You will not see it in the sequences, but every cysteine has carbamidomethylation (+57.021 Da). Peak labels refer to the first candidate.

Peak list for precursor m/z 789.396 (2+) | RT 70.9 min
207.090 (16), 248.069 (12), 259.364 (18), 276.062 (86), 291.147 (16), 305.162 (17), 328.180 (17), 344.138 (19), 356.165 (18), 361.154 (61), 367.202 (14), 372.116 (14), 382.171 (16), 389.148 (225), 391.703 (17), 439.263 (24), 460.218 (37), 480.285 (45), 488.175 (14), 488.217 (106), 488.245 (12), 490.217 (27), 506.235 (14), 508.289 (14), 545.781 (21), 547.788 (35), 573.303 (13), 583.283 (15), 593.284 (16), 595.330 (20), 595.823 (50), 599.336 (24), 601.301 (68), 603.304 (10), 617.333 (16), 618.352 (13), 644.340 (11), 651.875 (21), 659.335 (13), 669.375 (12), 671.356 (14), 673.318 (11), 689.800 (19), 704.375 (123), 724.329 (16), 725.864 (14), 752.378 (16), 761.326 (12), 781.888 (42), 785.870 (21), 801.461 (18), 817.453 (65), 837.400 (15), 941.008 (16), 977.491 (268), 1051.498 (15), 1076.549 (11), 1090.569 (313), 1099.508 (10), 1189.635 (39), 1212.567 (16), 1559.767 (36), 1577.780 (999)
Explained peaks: 248.069: a2; 276.062: b2; 361.154: a3; 367.202: y3; 389.148: b3; 480.285: y4; 488.217: b4; 545.781: y9 2+; 573.303: a5; 583.283: b5-H2O; 595.330: y10 2+; 601.301: b5; 617.333: y5; 651.875: y11 2+; 704.375: y6; 761.326: b6; 817.453: y7; 977.491: y8; 1090.569: y9; 1189.635: y10; 1577.780: prec
Plausible peptides:
* CDLVICLSHLGYK, 99%
Molecular formula: C69H112N18O20S2; Intensity explained: 76%; Order not fixed by the main ion series: C1-D2, G11-K13

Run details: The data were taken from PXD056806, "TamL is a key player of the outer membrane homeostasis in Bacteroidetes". Taxonomy: Flavobacterium johnsoniae. Outer membrane or OMV proteins digested by FASP with trypsin; nanoLC (C18 Aurora 25 cm, 60 min gradient) on timsTOF Pro with DDA-PASEF. The sample: medium: CYE medium. The protease here was trypsin. Instrument of acquisition: timsTOF Pro.